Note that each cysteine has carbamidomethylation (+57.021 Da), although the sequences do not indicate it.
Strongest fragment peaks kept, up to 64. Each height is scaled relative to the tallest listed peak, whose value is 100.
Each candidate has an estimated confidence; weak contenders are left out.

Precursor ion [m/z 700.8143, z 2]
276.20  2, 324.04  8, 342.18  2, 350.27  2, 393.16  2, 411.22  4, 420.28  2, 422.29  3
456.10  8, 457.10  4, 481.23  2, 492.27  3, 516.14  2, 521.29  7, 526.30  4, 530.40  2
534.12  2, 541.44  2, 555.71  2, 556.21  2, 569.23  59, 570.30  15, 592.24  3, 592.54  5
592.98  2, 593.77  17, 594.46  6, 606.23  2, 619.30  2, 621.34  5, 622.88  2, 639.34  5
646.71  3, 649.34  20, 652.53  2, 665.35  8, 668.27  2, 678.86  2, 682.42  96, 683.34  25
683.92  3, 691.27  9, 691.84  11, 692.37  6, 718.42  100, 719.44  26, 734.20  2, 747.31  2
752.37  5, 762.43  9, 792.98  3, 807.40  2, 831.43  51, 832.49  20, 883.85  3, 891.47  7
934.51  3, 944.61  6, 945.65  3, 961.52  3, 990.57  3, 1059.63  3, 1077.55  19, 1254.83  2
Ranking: {"YCSVELGANMTR": "near certain"}
Modifications: only the fixed ones
Formula: C57H93N17O20S2
Error: -6.0 ppm
Share of listed intensity explained: 18%
From protein: W2 domain-containing protein (AB1Y20_014881, A0AB34JYS4)
Location: 56-67
Precursor neutral mass: 1399.614 Da
Fragment matches:
y2	276.20
y4	521.29
y5	592.24
y6	649.34
y7	762.43
y8	891.47
y9	990.57
y10	1077.55
y11^2	619.30
b2	324.04
b3	411.22
b5	639.34
b6	752.37
y10-H2O	1059.63
b3-H2O	393.16
b4-H2O	492.27
b5-H2O	621.34
precursor-H2O^2	691.84

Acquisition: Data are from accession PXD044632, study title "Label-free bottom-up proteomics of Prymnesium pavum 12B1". Material from Prymnesium parvum was analysed. Experimental condition: strain: 12B1; material: lyophilized cell pellet; extract: tryptic peptides (urea/SDS lysate). Protease: trypsin. Acquisition details: instrument Orbitrap Fusion, fragmentation CID. Fragments were measured at unit resolution, so match them within 0.5 m/z.